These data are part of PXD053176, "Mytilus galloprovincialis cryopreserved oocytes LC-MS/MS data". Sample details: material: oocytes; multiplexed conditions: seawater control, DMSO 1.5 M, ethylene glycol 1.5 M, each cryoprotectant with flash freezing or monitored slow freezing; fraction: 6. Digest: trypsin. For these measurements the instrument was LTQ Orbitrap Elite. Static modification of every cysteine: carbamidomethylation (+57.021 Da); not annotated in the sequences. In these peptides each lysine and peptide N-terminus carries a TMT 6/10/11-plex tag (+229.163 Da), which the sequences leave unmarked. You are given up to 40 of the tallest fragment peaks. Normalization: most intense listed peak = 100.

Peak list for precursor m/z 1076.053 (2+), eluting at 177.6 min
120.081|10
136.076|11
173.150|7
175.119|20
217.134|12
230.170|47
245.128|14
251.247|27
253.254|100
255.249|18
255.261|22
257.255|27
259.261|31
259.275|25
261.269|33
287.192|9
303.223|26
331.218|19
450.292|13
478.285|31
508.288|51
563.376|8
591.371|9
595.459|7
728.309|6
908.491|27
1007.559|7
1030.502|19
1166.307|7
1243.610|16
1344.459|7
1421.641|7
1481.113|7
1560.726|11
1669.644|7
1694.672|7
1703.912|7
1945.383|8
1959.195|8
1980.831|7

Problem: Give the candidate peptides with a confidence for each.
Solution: TFITTDVNPFYDSFVR [0.99]

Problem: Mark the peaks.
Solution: y(4) 508.288, intact tag 230.170, b(2) 478.285, b(6) 908.491, a(1) 303.223, y(1) 175.119, b(1) 331.218, y(8) 1030.502, y(10) 1243.610, a(2) 450.292, y(13) 1560.726, imm(Y) 136.076, imm(F) 120.081, b(3) 591.371, a(3) 563.376, b(7) 1007.559

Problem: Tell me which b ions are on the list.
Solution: b1, b2, b3, b6 and b7.

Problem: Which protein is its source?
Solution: leucine--tRNA ligase (MGAL_10B060990, A0A8B6HAP3), residues 231 to 246; it is shared, with other genes numbering 1.

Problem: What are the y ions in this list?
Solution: y1, y4, y8, y10 and y13.

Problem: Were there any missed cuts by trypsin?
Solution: Missed sites: 0.